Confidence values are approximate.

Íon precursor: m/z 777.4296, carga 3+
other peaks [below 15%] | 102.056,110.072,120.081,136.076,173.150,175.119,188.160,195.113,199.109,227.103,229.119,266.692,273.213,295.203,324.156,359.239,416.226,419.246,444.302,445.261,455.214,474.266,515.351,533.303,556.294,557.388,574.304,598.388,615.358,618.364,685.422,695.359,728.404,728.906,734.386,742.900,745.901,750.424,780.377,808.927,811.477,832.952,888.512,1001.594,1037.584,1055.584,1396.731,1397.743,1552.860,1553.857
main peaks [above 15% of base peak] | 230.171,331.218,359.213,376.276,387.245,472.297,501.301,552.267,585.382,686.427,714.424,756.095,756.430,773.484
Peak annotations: y1 at 376.276, y2²⁺ at 266.692, y5²⁺ at 419.246, y7²⁺ at 533.303, y12²⁺ at 808.927, b1 at 359.213, b2 at 472.297, b3 at 585.382, b4 at 714.424, b5 at 811.477, y2-NH3 at 515.351, y5-CH4SO at 773.484, y5-CH4SO²⁺ at 387.245, y6-CH4SO at 888.512, y7-CH4SO at 1001.594, y7-CH4SO²⁺ at 501.301, y12-CH4SO at 1552.860, a1 at 331.218, a2 at 444.302, a3 at 557.388, a4 at 686.427, precursor-CH4SO³⁺ at 756.095, internal EPP at 324.156, internal PEID at 455.214, internal PPEID at 552.267, E immonium at 102.056, intact tag at 230.171, precursor-CH4SO³⁺ 13C at 756.430, y12-CH4SO 13C at 1553.857
Best hit: (tmt)-EILEPPEIDLDASM(ox)RK(tmt) (prob. 99%)
Monoisotopic mass: 2329.2605 Da | Share of listed intensity explained: 75% | Protein: Titin (Ttn, A2ASS6) | Position in protein: 20388-20403 | Organism: Mus musculus | Measured neutral mass: 2329.267 Da | Order taken from the database: P6-D9, L10-D11, A12-M14

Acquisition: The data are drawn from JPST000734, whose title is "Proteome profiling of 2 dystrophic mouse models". The sample analysed here came from Mus musculus. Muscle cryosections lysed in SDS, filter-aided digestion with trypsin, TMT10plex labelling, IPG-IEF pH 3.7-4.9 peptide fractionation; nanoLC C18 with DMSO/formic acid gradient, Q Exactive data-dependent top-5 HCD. Sample conditions: strain: C57BL/6 background; material: tibialis anterior muscle; health: mixed: healthy and Duchenne muscular dystrophy models; time: 16 weeks of age; multiplexed genotypes: wild type, mdx, mdx52 (3 mice each); fraction: IEF fraction 26. Digested with trypsin. The instrument was Q Exactive, and the fragmentation method was HCD.